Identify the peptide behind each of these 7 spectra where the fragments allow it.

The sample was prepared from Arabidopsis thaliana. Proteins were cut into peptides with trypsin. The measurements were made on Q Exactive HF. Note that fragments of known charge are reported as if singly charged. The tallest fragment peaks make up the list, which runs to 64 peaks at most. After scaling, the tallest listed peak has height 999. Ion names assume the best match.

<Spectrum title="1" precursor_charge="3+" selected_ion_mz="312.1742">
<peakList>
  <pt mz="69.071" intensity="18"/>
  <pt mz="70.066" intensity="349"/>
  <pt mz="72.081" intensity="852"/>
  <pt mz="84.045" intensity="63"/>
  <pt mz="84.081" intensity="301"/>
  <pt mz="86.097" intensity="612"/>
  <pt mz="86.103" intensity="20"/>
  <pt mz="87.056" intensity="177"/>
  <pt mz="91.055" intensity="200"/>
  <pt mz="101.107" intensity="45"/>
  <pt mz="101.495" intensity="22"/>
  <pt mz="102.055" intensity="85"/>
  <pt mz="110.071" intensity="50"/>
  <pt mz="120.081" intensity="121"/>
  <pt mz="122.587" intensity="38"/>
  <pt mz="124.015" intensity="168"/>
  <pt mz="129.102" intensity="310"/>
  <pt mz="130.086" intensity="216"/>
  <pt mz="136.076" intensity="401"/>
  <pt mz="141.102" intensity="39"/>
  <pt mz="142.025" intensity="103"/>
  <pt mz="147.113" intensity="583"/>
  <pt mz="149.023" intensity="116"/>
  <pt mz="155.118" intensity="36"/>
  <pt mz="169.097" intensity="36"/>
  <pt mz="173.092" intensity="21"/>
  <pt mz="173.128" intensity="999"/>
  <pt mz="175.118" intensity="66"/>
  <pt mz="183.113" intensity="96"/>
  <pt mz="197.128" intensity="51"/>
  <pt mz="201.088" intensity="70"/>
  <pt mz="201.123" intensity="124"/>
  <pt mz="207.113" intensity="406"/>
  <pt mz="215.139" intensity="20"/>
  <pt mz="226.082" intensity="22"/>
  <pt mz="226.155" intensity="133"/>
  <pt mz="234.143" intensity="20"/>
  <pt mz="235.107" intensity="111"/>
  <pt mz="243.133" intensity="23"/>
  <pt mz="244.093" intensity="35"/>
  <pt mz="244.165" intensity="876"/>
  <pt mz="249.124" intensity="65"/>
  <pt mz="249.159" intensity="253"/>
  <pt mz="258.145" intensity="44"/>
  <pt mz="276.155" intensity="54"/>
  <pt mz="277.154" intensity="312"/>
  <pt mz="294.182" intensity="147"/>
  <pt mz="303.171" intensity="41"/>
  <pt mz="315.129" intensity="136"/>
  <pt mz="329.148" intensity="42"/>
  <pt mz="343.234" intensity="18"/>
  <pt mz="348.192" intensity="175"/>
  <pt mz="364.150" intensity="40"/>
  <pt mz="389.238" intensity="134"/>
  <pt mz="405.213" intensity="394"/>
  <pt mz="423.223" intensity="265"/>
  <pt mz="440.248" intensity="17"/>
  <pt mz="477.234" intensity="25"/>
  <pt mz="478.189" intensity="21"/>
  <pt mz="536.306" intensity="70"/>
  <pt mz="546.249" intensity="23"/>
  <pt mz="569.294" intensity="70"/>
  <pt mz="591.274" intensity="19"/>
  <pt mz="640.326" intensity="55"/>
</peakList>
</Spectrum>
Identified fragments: 147.113 -> y1 +K; 244.165 -> y2 +P; 122.587 -> y2^2; 343.234 -> y3 +V; 277.154 -> b2 +IY; 348.192 -> b3 +A; 477.234 -> b4 +E; 591.274 -> b5 +N; 129.102 -> y1-18; 130.086 -> y1-17; 226.155 -> y2-18; 440.248 -> y4-17; 569.294 -> y5-17; 640.326 -> y6-17; 249.159 -> a2; 173.092 -> internal AE-28; 197.128 -> internal VP; 201.088 -> internal AE; 207.113 -> internal YA-28; 226.082 -> internal EN-18; 235.107 -> internal YA; 244.093 -> internal EN; 315.129 -> internal AEN; 364.150 -> internal YAE; 478.189 -> internal YAEN; 70.066 -> imm P; 72.081 -> imm V; 84.045 -> imm E-18; 84.081 -> imm K-17; 86.097 -> imm L/I; 87.056 -> imm N; 101.107 -> imm K; 102.055 -> imm E; 136.076 -> imm Y
Candidate sequences:
- IYAENVPK at M+1 (confidence 0.99)
Mods: none

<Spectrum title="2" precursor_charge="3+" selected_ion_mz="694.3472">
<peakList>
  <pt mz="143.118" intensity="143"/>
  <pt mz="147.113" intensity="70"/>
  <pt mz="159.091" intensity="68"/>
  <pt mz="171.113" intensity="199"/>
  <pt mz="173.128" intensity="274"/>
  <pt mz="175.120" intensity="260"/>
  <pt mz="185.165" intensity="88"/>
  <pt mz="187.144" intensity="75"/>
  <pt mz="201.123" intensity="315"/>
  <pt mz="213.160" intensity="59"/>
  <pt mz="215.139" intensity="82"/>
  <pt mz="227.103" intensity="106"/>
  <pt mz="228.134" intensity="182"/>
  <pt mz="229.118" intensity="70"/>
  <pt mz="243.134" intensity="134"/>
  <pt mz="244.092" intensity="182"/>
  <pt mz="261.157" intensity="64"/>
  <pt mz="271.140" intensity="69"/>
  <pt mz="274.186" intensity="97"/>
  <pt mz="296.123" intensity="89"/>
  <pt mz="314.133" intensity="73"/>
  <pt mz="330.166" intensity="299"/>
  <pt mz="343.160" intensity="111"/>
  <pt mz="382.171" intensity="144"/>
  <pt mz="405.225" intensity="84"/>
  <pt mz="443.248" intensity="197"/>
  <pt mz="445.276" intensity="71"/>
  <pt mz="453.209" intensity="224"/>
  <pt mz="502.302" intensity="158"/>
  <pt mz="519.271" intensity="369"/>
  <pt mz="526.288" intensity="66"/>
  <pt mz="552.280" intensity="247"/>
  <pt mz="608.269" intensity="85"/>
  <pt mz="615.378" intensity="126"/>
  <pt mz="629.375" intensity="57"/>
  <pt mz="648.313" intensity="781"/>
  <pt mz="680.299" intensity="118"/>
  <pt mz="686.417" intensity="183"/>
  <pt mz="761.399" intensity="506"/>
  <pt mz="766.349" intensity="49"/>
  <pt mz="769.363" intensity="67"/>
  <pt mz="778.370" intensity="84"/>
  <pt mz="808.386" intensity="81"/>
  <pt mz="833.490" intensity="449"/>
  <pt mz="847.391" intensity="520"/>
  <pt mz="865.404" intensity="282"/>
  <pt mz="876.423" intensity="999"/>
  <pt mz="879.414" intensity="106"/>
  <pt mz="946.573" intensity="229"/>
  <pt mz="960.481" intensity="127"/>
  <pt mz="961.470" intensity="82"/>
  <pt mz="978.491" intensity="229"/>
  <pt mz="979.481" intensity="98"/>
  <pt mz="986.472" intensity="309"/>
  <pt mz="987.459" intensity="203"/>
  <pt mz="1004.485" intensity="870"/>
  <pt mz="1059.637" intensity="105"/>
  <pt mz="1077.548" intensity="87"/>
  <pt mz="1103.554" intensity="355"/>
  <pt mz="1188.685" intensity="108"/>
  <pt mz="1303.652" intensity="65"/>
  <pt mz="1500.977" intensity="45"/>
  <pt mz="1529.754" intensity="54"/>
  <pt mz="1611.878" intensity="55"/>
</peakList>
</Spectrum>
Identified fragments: 175.120 -> y1 +R; 274.186 -> y2 +V; 405.225 -> y3 +M; 519.271 -> y4 +N; 648.313 -> y5 +E; 761.399 -> y6 +I; 876.423 -> y7 +D; 1004.485 -> y8 +Q; 1103.554 -> y9 +V; 1303.652 -> y11 +SI; 1529.754 -> y13 +PE; 171.113 -> b2 +VA; 552.280 -> b6; 778.370 -> b8 +PE; 865.404 -> b9 +S; 978.491 -> b10 +I; 1077.548 -> b11 +V; 986.472 -> y8-18; 987.459 -> y8-17; 847.391 -> b9-18; 960.481 -> b10-18; 961.470 -> b10-17; 143.118 -> a2; 173.128 -> internal SI-28; 185.165 -> internal IV-28; 201.123 -> internal SI; 213.160 -> internal IV; 215.139 -> internal IE-28; 227.103 -> internal PE; 228.134 -> internal VQ; 229.118 -> internal DI; 243.134 -> internal IE; 244.092 -> internal QD; 296.123 -> internal PES-18; 314.133 -> internal PES; 330.166 -> internal ESI; 343.160 -> internal VQD; 382.171 -> internal VD[-18.0106]GQ; 526.288 -> internal PESIV
Candidate sequences:
- VAVD[-18.0106]GQPESIVQDIENMVR (confidence 0.85)
Mods: dehydration on D4

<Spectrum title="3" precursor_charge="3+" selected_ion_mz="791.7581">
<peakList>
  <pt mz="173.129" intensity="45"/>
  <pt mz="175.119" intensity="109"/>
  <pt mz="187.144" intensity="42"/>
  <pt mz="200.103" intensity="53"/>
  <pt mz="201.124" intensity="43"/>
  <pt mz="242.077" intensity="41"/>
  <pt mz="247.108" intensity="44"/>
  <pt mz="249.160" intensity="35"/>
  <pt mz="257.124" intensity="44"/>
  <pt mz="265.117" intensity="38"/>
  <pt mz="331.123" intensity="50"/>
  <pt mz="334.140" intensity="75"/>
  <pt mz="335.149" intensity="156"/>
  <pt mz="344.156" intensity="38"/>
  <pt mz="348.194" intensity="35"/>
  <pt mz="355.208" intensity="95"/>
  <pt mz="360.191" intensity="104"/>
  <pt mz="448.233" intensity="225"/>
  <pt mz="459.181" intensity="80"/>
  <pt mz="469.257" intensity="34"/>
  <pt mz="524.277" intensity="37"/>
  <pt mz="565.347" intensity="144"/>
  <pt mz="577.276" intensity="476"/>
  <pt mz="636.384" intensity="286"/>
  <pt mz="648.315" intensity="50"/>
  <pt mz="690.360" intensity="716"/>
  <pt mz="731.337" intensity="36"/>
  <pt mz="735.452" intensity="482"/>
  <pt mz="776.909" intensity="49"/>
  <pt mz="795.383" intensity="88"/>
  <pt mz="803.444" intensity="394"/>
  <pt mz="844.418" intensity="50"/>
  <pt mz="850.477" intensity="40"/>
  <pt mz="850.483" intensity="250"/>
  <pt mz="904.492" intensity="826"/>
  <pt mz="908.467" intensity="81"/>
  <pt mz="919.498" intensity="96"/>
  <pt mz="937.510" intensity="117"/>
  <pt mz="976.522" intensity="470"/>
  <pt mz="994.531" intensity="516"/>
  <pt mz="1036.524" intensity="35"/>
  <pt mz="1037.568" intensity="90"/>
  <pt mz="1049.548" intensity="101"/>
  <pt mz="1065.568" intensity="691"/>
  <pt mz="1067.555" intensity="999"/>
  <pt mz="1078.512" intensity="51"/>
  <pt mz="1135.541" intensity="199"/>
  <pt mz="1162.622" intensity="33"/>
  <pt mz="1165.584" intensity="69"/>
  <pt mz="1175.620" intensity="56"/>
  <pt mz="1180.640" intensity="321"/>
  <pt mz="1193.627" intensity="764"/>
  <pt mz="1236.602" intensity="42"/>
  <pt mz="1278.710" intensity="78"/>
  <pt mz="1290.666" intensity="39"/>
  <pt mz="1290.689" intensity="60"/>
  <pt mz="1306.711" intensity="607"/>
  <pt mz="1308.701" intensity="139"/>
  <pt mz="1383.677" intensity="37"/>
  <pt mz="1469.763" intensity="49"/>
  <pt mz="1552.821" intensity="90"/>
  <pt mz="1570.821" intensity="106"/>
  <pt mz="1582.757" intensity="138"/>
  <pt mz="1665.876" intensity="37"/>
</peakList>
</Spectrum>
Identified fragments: 175.119 -> y1 +R; 335.149 -> y2 +C[+57.0215]; 448.233 -> y3 +L; 577.276 -> y4 +E; 690.360 -> y5 +L; 803.444 -> y6 +I; 904.492 -> y7 +T; 1067.555 -> y8 +Y; 1180.640 -> y9 +L; 1308.701 -> y10 +Q; 355.208 -> b3 +[+27.9949]-IGR; 565.347 -> b5 +PI; 636.384 -> b6 +A; 735.452 -> b7 +V; 850.477 -> b8 +D; 937.510 -> b9 +S; 469.257 -> b9^2; 994.531 -> b10 +G; 1065.568 -> b11 +A; 1193.627 -> b12 +Q; 1306.711 -> b13 +L; 1469.763 -> b14 +Y; 1570.821 -> b15 +T; 1049.548 -> y8-18; 1162.622 -> y9-18; 1290.689 -> y10-18; 919.498 -> b9-18; 976.522 -> b10-18; 524.277 -> b11-18^2; 1175.620 -> b12-18; 1552.821 -> b15-18; 776.909 -> b15-18^2; 1037.568 -> a11; 1278.710 -> a13; 200.103 -> internal AQ; 247.108 -> internal YT-18; 257.124 -> internal GAQ; 265.117 -> internal YT; 331.123 -> internal DSGA; 344.156 -> internal SGAQ
Candidate sequences:
- [+27.9949]-IGRPIAVDSGAQLYTILELC[+57.0215]R (confidence 0.80)

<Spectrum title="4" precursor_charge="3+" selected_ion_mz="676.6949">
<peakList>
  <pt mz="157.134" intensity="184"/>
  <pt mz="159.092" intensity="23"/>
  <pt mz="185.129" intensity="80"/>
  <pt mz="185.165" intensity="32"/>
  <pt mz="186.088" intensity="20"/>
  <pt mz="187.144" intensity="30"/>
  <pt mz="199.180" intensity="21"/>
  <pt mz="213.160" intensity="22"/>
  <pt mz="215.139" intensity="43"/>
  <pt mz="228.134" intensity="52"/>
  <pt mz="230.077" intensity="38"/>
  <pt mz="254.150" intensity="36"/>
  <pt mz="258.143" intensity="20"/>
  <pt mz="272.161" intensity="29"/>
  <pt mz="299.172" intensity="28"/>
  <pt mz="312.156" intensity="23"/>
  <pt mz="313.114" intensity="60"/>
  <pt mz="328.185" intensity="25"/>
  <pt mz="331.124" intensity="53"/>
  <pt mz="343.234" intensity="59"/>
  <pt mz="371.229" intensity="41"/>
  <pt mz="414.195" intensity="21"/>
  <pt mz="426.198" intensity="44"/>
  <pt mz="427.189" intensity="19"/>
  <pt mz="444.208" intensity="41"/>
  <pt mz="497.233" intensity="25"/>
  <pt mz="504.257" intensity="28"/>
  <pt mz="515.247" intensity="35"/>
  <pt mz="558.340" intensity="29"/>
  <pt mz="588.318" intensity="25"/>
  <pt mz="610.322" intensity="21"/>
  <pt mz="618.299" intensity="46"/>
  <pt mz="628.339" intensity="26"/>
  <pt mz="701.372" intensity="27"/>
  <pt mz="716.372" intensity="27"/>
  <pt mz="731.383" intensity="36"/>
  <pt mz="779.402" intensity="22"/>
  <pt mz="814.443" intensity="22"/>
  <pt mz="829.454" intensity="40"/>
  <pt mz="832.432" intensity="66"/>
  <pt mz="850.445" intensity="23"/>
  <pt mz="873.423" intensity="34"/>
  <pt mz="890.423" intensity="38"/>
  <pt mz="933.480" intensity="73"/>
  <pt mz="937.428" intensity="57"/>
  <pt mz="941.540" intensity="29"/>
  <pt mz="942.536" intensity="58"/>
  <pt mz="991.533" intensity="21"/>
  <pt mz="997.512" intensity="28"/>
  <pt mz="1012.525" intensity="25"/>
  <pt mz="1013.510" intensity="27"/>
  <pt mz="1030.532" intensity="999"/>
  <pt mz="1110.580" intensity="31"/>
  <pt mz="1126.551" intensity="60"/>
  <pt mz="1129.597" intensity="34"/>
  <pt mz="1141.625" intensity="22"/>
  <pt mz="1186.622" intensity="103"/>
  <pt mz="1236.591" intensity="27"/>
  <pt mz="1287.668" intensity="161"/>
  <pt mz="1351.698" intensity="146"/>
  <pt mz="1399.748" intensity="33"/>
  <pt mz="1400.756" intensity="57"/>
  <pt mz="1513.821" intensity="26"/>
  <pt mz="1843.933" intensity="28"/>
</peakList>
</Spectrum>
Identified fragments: 504.257 -> y3 +YH[+57.0215]K; 618.299 -> y4 +N; 731.383 -> y5 +I; 832.432 -> y6 +T; 933.480 -> y7 +T; 1030.532 -> y8 +P; 1129.597 -> y9 +V; 1186.622 -> y10 +G; 1287.668 -> y11 +T; 1400.756 -> y12 +I; 185.129 -> b2 +AL; 299.172 -> b3 +N; 414.195 -> b4 +D; 515.247 -> b5 +T; 1012.525 -> y8-18; 1013.510 -> y8-17; 497.233 -> b5-18; 610.322 -> b6-18; 157.134 -> a2; 187.144 -> internal TI-28; 215.139 -> internal TI; 228.134 -> internal LN; 230.077 -> internal ND; 254.150 -> internal GVP; 258.143 -> internal TGV; 272.161 -> internal ITG; 313.114 -> internal NDT-18; 331.124 -> internal NDT; 371.229 -> internal ITGV; 444.208 -> internal LNDT
Candidate sequences:
- ALNDTIITGVPTTINYH[+57.0215]K (confidence 0.70)

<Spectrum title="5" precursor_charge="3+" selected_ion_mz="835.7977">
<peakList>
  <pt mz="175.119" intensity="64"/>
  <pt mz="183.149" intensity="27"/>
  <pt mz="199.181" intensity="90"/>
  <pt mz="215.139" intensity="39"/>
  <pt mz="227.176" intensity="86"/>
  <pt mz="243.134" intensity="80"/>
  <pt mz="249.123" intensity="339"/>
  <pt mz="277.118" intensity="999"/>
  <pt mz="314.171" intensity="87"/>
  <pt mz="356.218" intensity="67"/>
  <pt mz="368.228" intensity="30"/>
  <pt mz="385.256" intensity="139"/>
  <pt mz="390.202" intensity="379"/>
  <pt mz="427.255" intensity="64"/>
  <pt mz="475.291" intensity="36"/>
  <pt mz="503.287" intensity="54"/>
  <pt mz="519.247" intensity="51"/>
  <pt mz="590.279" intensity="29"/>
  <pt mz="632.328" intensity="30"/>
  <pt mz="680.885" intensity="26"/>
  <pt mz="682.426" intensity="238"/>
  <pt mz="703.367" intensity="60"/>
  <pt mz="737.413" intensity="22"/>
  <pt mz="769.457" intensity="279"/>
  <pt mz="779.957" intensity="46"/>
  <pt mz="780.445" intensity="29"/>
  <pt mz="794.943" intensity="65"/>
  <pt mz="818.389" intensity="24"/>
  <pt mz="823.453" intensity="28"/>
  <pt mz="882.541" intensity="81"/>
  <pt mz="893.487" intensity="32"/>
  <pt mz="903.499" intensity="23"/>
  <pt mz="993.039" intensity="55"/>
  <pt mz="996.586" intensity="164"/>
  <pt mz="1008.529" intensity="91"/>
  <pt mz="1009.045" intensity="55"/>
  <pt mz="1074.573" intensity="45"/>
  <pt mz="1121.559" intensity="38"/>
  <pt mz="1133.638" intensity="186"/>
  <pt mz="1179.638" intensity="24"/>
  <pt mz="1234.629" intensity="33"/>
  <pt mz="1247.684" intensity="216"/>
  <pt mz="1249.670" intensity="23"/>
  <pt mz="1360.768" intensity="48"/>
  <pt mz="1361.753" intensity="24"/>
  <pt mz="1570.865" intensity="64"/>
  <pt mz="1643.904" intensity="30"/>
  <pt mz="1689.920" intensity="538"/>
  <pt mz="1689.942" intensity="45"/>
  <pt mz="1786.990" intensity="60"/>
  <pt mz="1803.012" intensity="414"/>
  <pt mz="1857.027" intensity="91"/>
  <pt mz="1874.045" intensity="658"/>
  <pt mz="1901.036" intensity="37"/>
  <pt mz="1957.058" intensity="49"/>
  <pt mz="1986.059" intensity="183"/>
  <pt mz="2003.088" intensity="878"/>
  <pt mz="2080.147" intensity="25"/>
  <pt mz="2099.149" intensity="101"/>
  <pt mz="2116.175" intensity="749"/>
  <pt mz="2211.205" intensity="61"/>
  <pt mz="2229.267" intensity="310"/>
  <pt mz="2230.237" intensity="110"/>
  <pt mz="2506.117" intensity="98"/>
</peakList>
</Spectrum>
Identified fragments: 175.119 -> y1 +R; 385.256 -> y3 +PL; 682.426 -> y6 +PSL; 769.457 -> y7 +S; 882.541 -> y8 +I; 996.586 -> y9 +N; 1133.638 -> y10 +H; 1247.684 -> y11 +N; 1360.768 -> y12 +L; 680.885 -> y12^2; 794.943 -> y14^2 +S[+27.9949]L; 1689.920 -> y15 +T; 1803.012 -> y16 +I; 1874.045 -> y17 +A; 2003.088 -> y18 +E; 2116.175 -> y19 +L; 2229.267 -> y20 +I; 277.118 -> b2 +FE; 390.202 -> b3 +I; 503.287 -> b4 +L; 632.328 -> b5 +E; 703.367 -> b6 +A; 368.228 -> y3-17; 1570.865 -> y14-18; 1857.027 -> y17-17; 1986.059 -> y18-17; 993.039 -> y18-18^2; 2099.149 -> y19-17; 249.123 -> a2; 475.291 -> a4; 199.181 -> internal IL-28; 215.139 -> internal IT; 227.176 -> internal IL; 243.134 -> internal EI; 314.171 -> internal LEA; 356.218 -> internal EIL; 427.255 -> internal ILEA
Candidate sequences:
- FEILEAITS[+27.9949]LLNHNISPSLPLR (confidence 0.85)
Mods: formylation on S9

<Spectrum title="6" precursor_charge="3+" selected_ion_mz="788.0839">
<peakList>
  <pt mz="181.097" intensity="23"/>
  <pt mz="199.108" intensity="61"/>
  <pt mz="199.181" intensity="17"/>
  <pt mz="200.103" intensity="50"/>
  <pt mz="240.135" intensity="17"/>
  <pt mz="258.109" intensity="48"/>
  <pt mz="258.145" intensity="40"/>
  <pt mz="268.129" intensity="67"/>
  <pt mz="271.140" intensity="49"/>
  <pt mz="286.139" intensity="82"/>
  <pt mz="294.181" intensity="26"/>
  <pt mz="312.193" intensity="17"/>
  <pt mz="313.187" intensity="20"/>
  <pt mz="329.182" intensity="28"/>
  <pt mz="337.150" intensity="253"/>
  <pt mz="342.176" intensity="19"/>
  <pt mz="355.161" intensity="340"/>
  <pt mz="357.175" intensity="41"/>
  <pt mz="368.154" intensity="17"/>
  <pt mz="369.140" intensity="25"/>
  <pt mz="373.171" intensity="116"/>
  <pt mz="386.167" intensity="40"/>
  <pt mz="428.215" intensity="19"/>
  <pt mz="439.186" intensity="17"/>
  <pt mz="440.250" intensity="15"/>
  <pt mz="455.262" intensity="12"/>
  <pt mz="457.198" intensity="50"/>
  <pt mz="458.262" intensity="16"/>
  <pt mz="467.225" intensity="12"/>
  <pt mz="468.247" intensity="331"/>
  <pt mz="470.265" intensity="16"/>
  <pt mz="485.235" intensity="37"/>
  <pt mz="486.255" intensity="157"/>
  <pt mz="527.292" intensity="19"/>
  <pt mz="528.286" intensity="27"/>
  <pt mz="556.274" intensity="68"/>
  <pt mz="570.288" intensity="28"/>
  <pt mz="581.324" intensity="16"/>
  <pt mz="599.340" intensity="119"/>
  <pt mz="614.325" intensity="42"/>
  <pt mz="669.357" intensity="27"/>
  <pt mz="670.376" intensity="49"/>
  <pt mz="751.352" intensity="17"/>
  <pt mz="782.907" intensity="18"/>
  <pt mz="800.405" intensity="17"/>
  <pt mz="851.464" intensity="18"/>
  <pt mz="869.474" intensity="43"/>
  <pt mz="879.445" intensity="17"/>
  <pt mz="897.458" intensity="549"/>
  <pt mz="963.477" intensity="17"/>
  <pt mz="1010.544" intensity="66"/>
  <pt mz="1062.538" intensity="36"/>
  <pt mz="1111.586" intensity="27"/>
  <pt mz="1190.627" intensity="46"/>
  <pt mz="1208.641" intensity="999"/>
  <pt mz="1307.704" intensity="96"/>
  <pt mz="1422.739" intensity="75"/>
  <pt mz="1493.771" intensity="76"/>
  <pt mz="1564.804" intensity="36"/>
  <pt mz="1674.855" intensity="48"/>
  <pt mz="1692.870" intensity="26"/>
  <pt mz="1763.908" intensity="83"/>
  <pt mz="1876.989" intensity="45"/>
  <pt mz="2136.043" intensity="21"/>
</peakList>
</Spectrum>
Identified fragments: 527.292 -> y5; 614.325 -> y6 +S; 800.405 -> y7 +W; 897.458 -> y8 +P; 1010.544 -> y9 +L; 1111.586 -> y10 +T; 1208.641 -> y11 +P; 1307.704 -> y12 +V; 1422.739 -> y13 +D; 1493.771 -> y14 +A; 1564.804 -> y15 +A; 782.907 -> y15^2; 1692.870 -> y16 +Q; 1763.908 -> y17 +A; 1876.989 -> y18 +I; 199.108 -> b2 +[+27.9949]-IG; 286.139 -> b3 +S; 373.171 -> b4 +S; 486.255 -> b5 +L; 599.340 -> b6 +I; 670.376 -> b7 +A; 869.474 -> b9 +QA; 879.445 -> y8-18; 1190.627 -> y11-18; 1674.855 -> y16-18; 181.097 -> b2-18; 268.129 -> b3-18; 355.161 -> b4-18; 468.247 -> b5-18; 581.324 -> b6-18; 851.464 -> b9-18; 258.145 -> a3; 458.262 -> a5; 200.103 -> internal AQ; 258.109 -> internal AAD; 271.140 -> internal AQA; 294.181 -> internal PTL-18; 312.193 -> internal PTL; 313.187 -> internal IAQ; 342.176 -> internal AQAA; 357.175 -> internal AADV; 386.167 -> internal QAAD
Candidate sequences:
- [+27.9949]-IGSSLIAQAADVPTLPWSGSHVK (confidence 0.85)
Mods: formylation on the N-terminus

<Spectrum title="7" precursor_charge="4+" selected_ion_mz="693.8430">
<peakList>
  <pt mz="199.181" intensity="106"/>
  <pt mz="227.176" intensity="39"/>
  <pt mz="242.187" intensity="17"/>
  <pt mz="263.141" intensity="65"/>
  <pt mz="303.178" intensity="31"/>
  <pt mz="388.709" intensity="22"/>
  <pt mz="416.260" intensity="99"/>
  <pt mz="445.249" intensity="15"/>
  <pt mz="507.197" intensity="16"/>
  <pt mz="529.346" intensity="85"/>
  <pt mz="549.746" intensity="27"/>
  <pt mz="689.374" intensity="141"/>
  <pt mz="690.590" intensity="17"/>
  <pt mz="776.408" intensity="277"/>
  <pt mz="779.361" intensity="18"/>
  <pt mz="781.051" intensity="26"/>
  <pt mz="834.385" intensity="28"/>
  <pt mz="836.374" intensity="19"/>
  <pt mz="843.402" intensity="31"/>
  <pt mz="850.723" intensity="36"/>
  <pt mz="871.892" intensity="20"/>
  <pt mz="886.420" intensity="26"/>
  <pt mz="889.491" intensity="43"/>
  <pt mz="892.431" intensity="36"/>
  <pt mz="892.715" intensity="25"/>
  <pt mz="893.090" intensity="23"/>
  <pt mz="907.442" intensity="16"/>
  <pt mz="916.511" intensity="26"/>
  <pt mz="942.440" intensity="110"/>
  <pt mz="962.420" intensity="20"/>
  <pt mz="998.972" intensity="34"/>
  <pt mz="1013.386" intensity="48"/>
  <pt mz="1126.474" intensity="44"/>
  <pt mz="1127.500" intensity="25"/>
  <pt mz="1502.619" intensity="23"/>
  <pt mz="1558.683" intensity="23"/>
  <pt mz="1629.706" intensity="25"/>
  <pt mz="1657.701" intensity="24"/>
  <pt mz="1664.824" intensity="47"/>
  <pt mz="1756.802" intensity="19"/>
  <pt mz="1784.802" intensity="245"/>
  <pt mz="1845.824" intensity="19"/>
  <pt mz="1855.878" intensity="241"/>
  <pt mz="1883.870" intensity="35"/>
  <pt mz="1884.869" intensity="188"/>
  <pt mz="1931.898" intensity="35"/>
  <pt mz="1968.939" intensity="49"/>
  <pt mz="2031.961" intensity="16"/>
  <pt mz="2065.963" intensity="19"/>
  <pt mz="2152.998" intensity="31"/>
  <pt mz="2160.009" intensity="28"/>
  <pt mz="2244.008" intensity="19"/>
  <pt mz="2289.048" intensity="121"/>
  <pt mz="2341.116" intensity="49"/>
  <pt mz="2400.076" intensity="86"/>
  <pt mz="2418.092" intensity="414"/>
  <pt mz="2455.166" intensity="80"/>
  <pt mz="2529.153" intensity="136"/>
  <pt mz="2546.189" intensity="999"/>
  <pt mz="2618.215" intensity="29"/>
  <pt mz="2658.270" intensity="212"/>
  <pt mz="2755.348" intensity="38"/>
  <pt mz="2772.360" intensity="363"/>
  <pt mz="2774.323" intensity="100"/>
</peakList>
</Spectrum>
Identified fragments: none
Candidate sequences: no peptide assigned